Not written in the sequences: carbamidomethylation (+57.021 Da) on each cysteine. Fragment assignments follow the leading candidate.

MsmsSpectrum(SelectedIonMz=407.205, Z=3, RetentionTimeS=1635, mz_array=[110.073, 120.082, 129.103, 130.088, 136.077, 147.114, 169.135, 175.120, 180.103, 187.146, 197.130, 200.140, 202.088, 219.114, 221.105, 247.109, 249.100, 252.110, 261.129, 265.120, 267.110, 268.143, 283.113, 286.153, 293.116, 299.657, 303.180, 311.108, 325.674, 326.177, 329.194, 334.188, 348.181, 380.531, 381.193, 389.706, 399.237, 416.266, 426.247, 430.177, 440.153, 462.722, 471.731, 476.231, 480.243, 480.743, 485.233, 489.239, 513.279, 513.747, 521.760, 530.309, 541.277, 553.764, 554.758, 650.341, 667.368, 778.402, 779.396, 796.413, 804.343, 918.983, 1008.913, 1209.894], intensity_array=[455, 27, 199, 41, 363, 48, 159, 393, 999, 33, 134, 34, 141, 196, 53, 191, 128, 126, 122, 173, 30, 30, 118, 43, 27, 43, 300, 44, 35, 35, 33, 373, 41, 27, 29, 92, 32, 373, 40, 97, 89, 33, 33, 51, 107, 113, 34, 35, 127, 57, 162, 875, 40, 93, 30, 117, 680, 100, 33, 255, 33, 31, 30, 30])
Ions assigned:
H immonium: 110.073
Y immonium: 136.077
y1: 175.120
b2-CH4SO: 197.130
int EH-H2O: 249.100
int HN: 252.110
b2: 261.129
int YE-CO: 265.120
int EH: 267.110
int M[+15.9949]Y-CO: 283.113
y2-NH3: 286.153
int YE: 293.116
y2: 303.180
int M[+15.9949]Y: 311.108
y5-NH3^2+: 325.674
y5^2+: 334.188
y6-H2O^2+: 389.706
y3-NH3: 399.237
y3: 416.266
int YEH: 430.177
int M[+15.9949]YE: 440.153
y7-NH3^2+: 471.731
y7^2+: 480.243
y7^2+ iso1: 480.743
b4-CH4SO: 489.239
y4-NH3: 513.279
y8-CH4SO^2+: 521.760
y4: 530.309
y8^2+: 553.764
y5-NH3: 650.341
y5: 667.368
y6-H2O: 778.402
y6: 796.413
b6: 804.343
First choice: LM[+15.9949]YEHNLQR
Confidence: 0.99
Mods: oxidation on M2
Share of listed intensity explained: 69%
Bond coverage: 8 of 8

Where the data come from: Species sampled: Homo sapiens. Proteolysis: trypsin. Which fragmentation method? HCD.